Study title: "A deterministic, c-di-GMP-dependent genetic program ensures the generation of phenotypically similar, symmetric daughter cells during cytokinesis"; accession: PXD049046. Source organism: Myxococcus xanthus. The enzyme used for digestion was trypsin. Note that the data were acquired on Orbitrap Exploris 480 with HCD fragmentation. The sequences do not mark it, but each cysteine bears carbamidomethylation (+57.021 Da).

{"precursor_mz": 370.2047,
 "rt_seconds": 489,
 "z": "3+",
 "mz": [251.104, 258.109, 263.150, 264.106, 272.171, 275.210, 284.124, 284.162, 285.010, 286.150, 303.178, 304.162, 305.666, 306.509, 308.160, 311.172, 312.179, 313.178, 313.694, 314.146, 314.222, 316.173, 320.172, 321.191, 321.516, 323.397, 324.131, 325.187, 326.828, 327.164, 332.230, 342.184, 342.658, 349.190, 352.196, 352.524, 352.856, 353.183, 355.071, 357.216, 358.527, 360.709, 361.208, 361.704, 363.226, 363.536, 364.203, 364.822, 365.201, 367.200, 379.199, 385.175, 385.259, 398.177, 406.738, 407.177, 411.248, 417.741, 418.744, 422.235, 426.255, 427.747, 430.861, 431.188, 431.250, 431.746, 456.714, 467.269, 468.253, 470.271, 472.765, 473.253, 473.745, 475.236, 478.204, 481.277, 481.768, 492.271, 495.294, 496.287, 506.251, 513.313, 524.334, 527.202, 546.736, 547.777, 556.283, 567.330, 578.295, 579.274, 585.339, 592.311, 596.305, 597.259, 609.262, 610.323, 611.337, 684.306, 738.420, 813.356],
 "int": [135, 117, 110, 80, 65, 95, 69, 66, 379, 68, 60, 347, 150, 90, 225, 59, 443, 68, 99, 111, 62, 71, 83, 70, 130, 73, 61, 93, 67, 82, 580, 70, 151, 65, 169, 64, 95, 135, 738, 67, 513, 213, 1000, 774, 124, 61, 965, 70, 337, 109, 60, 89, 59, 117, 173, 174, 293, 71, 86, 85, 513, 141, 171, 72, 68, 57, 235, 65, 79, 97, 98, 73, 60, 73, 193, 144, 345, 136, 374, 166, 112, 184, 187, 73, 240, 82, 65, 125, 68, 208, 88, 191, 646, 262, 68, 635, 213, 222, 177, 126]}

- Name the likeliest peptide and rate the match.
  1) EQIKDYGKK - 0.99

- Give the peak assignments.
  275.21 y2, 332.23 y3, 495.29 y4, 610.32 y5, 305.67 y5(2+), 738.42 y6, 426.26 y7(2+), 258.11 b2, 314.22 y3-H2O, 592.31 y5-H2O, 360.71 y6-H2O(2+), 417.74 y7-NH3(2+), 481.77 y8-NH3(2+), 353.18 b3-H2O, 481.28 b4-H2O, 596.31 b5-H2O, 364.20 parent-H2O(3+), 349.19 internal YGK, 357.22 internal IKD

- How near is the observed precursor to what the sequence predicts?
  Calculation gives m/z 370.2048, hence an error of -0.1 ppm.

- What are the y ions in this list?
  y2, y3, y4, y5, y6 and y7.